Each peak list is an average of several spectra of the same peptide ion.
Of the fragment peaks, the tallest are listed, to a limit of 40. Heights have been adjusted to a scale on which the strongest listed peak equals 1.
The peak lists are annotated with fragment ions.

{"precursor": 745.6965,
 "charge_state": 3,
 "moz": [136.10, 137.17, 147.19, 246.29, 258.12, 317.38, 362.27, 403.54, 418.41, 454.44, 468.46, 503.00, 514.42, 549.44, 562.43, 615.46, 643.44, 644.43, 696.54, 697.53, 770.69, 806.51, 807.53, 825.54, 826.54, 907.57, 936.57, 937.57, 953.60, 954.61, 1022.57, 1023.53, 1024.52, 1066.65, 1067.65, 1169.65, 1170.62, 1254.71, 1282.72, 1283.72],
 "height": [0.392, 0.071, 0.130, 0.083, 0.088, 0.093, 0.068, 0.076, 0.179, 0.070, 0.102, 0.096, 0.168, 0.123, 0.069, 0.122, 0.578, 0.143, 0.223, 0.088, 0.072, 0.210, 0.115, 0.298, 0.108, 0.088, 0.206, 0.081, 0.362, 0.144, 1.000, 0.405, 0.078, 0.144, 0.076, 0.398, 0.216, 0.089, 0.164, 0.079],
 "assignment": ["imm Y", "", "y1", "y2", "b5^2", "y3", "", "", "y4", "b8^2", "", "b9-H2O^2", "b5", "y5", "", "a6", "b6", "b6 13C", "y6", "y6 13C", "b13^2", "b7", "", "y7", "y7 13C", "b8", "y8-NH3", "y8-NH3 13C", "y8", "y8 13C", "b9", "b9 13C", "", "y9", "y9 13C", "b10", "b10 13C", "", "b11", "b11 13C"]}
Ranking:
* RATGQEYTDFLQEFMTAVK [0.99]
Modifications: none; Monoisotopic mass: 2234.0678 Da; Cleavages seen: 14 of 18; Order taken from the database: R1-Q5

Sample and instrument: organism=Zea mays. For these spectra the fragmentation method was HCD. Expect fragment mass errors of up to 0.5 m/z.